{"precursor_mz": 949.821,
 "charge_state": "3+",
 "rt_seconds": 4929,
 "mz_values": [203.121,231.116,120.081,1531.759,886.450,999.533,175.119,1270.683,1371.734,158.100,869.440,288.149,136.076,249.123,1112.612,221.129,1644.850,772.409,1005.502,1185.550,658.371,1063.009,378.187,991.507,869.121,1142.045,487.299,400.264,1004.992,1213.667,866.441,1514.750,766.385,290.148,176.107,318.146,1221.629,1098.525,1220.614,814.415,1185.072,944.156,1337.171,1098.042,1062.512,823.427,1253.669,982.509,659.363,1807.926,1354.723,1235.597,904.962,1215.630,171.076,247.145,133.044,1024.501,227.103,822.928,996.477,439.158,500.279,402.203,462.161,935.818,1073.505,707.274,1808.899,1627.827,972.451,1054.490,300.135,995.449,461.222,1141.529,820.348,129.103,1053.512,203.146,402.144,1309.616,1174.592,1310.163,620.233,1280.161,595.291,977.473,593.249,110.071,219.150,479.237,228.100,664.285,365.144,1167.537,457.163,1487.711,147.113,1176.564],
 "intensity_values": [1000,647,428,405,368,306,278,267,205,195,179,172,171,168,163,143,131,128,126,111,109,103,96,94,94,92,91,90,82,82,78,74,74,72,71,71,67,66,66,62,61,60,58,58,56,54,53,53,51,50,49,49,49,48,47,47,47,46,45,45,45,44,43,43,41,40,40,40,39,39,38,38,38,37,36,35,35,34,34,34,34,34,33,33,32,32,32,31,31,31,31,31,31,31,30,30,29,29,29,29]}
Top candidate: unassigned
Measured neutral mass: 2846.441 Da

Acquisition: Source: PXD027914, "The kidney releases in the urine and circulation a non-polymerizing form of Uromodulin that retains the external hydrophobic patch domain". The sample derives from Homo sapiens. Recorded for this sample: material: urine; method: Orbitrap Exploris 480, FAIMS 3 compensation voltages, 180 min gradient. Digested with trypsin. The spectra were recorded with HCD fragmentation.